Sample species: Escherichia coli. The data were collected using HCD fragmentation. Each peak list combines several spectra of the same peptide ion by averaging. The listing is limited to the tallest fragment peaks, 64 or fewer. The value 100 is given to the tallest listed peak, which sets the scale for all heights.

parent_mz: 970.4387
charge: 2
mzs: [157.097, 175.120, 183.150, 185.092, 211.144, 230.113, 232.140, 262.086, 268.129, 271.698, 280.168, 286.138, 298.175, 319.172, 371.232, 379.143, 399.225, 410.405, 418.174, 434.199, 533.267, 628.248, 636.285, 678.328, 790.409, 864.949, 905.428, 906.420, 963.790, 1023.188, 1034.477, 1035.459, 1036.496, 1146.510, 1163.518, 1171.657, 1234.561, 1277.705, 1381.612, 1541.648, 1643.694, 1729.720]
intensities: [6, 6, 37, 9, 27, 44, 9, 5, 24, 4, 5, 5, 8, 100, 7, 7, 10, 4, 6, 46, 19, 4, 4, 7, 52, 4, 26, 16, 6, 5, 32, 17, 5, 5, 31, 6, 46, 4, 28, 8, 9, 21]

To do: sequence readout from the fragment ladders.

The precursor at m/z 970.4387, charge 2+, has a neutral mass of 1938.863 Da.

The y ions, taken from the C-terminus, build up from water plus a proton (19.018):
y1 175.120: +156.102 = R
y2 232.140: +57.020 = G
y3 319.172: +87.032 = S
y4 434.199: +115.027 = perhaps D
y5 533.267: +99.068 = V
y 790.409: +257.142 = a gap, perhaps E + K, or R + T
y 905.428: +115.019 = perhaps D
y 1034.477: +129.049 = E
y 1163.518: +129.041 = E
y 1234.561: +71.043 = A
y 1381.612: +147.051 = F
y 1541.648: +160.036 = a gap, perhaps C + G
y 1729.720: +188.072 = a gap, perhaps G + M, or S + T
From the last y ion to the whole peptide (MH+): 210.15 = a gap, perhaps L/I + P

In the b series, reading runs from the N-terminus and begins at a proton (1.007):
b2 211.144: +210.137 = a gap, perhaps L/I + P
b3 298.175: +87.031 = S
b4 399.225: +101.050 = T
b 906.420: +507.195 = an unassigned stretch
b 1035.459: +129.039 = E

These steps get as far as <210.137>ST<160.036>FAEE<115.019><257.142>V<115.027>SGR, leaving the gaps open.

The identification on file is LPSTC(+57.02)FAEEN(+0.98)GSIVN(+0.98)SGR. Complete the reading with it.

210.137 = LP (calculated 210.137)
160.036 = C(+57.02) (calculated 160.031)
115.019 = N(+0.98) (calculated 115.027)
257.142 = GSI (calculated 257.138)
115.027 = N(+0.98) (calculated 115.027)
Total: 1938.863 Da calculated, 1938.863 Da from the precursor.

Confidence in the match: confident
Explained peaks: 157.097 -> internal PS-CO, 175.120 -> y1, 183.150 -> a2, 185.092 -> internal PS, 211.144 -> b2, 232.140 -> y2, 262.086 -> internal TC(+57.02), 268.129 -> internal PST-H2O, 280.168 -> b3-H2O, 286.138 -> internal PST, 298.175 -> b3, 319.172 -> y3, 371.232 -> a4, 379.143 -> internal C(+57.02)FA, 399.225 -> b4, 434.199 -> y4, 533.267 -> y5, 790.409 -> y8, 905.428 -> y9, 906.420 -> b8, 1034.477 -> y10, 1035.459 -> b9, 1146.510 -> y11-NH3, 1163.518 -> y11, 1234.561 -> y12, 1381.612 -> y13, 1541.648 -> y14, 1729.720 -> y16